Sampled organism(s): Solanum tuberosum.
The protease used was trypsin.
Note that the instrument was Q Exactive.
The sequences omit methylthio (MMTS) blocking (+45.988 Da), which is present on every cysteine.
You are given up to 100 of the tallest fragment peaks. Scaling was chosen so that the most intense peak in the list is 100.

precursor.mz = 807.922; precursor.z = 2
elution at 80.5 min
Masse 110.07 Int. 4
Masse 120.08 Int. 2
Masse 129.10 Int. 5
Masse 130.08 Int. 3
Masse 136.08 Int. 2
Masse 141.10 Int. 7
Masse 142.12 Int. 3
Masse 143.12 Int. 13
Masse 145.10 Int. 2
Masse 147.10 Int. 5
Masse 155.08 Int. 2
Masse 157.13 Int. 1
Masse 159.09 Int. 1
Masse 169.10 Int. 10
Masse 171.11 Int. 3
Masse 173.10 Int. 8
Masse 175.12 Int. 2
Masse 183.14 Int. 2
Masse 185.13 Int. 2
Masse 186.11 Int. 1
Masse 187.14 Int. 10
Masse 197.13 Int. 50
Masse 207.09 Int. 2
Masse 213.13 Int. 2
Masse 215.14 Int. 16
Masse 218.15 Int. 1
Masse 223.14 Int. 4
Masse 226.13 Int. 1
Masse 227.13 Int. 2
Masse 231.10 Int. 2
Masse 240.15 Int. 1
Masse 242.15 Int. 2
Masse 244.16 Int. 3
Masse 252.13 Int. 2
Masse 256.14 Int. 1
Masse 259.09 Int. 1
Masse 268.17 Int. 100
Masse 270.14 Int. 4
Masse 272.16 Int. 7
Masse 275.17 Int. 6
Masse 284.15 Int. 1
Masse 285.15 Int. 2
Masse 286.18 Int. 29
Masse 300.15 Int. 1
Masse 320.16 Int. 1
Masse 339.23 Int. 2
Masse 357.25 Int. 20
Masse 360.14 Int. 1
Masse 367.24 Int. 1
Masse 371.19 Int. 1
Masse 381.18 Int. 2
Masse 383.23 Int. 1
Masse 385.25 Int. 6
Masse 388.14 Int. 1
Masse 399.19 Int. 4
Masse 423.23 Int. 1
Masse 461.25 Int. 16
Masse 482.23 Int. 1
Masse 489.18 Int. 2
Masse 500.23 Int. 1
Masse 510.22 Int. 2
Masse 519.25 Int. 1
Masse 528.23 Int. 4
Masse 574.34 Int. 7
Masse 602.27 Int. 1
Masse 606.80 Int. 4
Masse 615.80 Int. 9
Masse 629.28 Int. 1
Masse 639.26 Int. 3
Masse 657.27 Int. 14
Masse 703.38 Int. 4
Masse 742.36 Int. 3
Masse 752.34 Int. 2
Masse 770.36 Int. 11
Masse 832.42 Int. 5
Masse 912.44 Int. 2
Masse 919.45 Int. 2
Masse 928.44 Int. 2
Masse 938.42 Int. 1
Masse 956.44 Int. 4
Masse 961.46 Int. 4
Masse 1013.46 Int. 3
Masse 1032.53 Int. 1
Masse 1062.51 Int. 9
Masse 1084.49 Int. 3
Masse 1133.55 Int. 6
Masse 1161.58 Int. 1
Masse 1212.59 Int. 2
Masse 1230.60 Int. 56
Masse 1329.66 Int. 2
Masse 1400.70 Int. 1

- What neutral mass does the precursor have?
  1613.829 Da, which is the difference m/z − 1.00728 multiplied by 2.

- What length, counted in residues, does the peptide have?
  The peptide is 15 residues long.

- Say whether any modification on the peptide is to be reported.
  Modifications to report: none.

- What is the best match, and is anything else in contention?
  ITAVPATEEEIWGAK
Reliability: almost certain, 99%
Next best: none found

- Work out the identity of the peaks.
  268.17 is b3-H2O, 1230.60 is y11, 197.13 is b2-H2O, 286.18 is b3, 357.25 is a4, 461.25 is y4, 215.14 is b2, 657.27 is int. PATEEE, 143.12 is int. AV-CO, 187.14 is a2, 1062.51 is y9, 615.80 is y11++, 272.16 is int. TAV, 574.34 is y5, 1133.55 is y10, 385.25 is b4, 275.17 is y3, 832.42 is y7, 528.23 is int. PATEE, 399.19 is int. PATE, 606.80 is y11-H2O++, 703.38 is y6, 961.46 is y8, 171.11 is int. AV, 1212.59 is y11-H2O, 489.18 is int. TEEE, 1329.66 is y12, 231.10 is int. TE, 1400.70 is y13, 159.09 is immonium W, 218.15 is y2, 259.09 is int. EE, 360.14 is int. TEE, 367.24 is b4-H2O, 388.14 is int. EEE

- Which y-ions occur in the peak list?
  y2, y3, y4, y5, y6, y7, y8, y9, y10, y11, y12 and y13.

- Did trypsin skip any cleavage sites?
  No missed sites.

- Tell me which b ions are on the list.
  b2, b3 and b4.